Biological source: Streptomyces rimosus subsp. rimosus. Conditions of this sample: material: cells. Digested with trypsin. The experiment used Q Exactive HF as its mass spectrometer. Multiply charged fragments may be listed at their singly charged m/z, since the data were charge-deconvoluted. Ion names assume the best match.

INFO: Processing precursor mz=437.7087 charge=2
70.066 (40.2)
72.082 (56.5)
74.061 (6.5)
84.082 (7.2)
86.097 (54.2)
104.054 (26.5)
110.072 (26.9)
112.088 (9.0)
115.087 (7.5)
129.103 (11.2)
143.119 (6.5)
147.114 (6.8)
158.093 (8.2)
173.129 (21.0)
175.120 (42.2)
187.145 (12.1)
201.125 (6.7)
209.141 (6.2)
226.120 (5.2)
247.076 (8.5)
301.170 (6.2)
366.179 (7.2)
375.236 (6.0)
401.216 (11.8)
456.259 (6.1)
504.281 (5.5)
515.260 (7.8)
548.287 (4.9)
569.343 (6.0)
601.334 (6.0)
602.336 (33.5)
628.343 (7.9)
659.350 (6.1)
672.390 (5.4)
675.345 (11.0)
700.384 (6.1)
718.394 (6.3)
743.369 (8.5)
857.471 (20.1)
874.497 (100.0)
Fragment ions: 175.120 y1, 401.216 y3, 515.260 y4, 628.343 y5, 743.369 y6, 247.076 b2, 158.093 y1-NH3, 70.066 P immonium, 86.097 L/I immonium, 104.054 M immonium, 112.088 R-NH3 immonium
Peptide matches: {"MDINPER": "99%"}
Modified residues: none
Molecular formula: C35H59N11O13S
Calculated monoisotopic mass: 873.4015 Da
Share of listed intensity explained: 35%
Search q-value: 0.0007
Source protein: histidine kinase (barA1, A0ABY3YRU7)
Species: Streptomyces rimosus
Measured neutral mass: 873.403 Da